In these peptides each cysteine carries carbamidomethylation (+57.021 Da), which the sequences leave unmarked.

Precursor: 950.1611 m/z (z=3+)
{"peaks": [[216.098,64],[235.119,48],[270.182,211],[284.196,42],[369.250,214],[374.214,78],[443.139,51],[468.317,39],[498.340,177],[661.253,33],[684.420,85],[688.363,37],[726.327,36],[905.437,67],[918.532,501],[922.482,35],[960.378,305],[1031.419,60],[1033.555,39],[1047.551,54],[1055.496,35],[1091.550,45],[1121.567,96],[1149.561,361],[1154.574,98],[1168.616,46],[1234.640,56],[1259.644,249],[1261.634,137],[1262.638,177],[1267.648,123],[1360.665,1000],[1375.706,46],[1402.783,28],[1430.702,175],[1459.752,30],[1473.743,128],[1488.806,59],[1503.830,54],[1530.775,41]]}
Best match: TNLGFKEDPFILLPDDDPHWPIIR - good, 90%
Modified residues: none
Precursor mass error: +0.7 ppm
Protein: tRNA (cytosine(34)-C(5))-methyltransferase (NEMVEDRAFT_v1g20689, A7SAM8)
Residues: 471-494
Protein's organism: Nematostella vectensis
Neutral mass: 2847.461 Da
Order not fixed by the main ion series: T1-N2, L3-D8, P9-F10, P14-D16, P18-H19, P21-R24
Interpreted peaks:
216.098	b2
235.119	int. PH
443.139	int. PDDD
498.340	y4
684.420	y5
688.363	b12++
905.437	b8
918.532	y7
1033.555	y8
1121.567	a10
1149.561	b10
1234.640	a11
1262.638	b11
1360.665	y11
1375.706	b12
1473.743	y12
1488.806	b13

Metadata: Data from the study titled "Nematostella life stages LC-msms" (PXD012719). Organism(s): Nematostella vectensis. Proteolytic enzyme: trypsin. The mass spectrometer used for acquisition was Q Exactive. Fragment peaks have been charge-reduced to 1+ wherever their charge could be determined.